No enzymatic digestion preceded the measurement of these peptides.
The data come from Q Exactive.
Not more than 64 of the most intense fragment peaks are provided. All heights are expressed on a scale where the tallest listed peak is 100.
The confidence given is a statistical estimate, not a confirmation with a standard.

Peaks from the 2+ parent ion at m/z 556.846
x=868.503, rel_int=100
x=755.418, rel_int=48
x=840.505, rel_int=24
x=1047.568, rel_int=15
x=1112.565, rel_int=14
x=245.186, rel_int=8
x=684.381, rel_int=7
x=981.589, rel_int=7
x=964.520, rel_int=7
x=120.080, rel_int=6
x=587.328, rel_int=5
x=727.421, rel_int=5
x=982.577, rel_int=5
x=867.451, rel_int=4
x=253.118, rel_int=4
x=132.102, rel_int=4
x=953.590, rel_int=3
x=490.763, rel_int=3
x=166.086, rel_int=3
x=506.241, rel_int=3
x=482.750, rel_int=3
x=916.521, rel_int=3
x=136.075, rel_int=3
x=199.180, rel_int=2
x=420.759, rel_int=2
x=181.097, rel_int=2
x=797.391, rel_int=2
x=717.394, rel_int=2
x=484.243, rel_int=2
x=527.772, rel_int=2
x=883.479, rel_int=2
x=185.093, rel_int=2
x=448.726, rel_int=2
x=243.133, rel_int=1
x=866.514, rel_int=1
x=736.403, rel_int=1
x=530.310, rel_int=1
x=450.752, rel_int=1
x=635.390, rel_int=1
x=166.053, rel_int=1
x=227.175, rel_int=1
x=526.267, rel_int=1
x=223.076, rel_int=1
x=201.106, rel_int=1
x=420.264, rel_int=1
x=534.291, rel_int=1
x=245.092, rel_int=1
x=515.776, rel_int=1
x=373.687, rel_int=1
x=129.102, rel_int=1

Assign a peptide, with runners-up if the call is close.
RPYLGPALLL
Match confidence: firm
Alternatives: none close

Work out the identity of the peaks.
y1 at 132.102; imm(Y) at 136.075; y2-18 at 227.175; y2 at 245.186; b4 at 530.310; b5 at 587.328; b6 at 684.381; a7 at 727.421; b7 at 755.418; a8 at 840.505; b8 at 868.503; a9 at 953.590; b9 at 981.589

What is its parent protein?
Retinoic acid-induced protein 1 (RAI1, Q7Z5J4), residues 1466 to 1475.

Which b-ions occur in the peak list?
b4, b5, b6, b7, b8 and b9.

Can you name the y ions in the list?
y1 and y2.